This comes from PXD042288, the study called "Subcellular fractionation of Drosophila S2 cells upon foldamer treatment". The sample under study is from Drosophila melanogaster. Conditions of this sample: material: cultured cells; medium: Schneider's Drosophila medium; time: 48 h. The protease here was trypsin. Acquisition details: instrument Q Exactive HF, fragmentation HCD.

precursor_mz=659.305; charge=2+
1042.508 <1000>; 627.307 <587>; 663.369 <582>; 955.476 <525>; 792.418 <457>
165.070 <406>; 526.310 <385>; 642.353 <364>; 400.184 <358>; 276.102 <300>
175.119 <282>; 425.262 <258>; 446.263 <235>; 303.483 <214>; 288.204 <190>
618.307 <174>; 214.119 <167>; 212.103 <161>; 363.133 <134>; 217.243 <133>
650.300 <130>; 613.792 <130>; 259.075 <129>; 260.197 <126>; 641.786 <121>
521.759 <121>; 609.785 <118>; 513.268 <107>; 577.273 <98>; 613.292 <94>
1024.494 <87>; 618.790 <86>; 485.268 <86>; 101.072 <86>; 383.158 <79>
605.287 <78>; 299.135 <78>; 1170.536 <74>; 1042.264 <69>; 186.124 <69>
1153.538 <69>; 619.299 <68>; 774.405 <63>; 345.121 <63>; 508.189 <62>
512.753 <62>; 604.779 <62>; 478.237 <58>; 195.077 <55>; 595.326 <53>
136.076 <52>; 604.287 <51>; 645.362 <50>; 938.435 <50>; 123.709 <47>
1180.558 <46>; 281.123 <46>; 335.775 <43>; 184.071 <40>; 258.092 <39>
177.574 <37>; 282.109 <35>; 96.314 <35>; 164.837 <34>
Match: M(ox)QSYEHTHLR (near certain, 99%)
PTMs: oxidation on M1; Share of listed intensity explained: 60%; Backbone bonds with an ion: 8 of 9; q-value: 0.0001; Protein match: Proteasome subunit beta type-1 (Prosbeta6, P40304); Protein's organism: Drosophila melanogaster; Residues the ladder does not order: M1-Q2
Marked peaks:
  101.072 Imm-Q
  136.076 Imm-Y
  175.119 y1
  212.103 b2-CH4SO
  258.092 b2-H2O
  259.075 b2-NH3
  276.102 b2
  288.204 y2
  299.135 b3-CH4SO
  345.121 b3-H2O
  363.133 b3
  425.262 y3
  478.237 y7^2+
  508.189 b4-H2O
  512.753 y8-H2O^2+
  521.759 y8^2+
  526.310 y4
  577.273 y9-NH3^2+
  627.307 p-CH4SO^2+
  645.362 y5-H2O
  650.300 p-H2O^2+
  663.369 y5
  774.405 y6-H2O
  792.418 y6
  955.476 y7
  1024.494 y8-H2O
  1042.508 y8
  1153.538 y9-NH3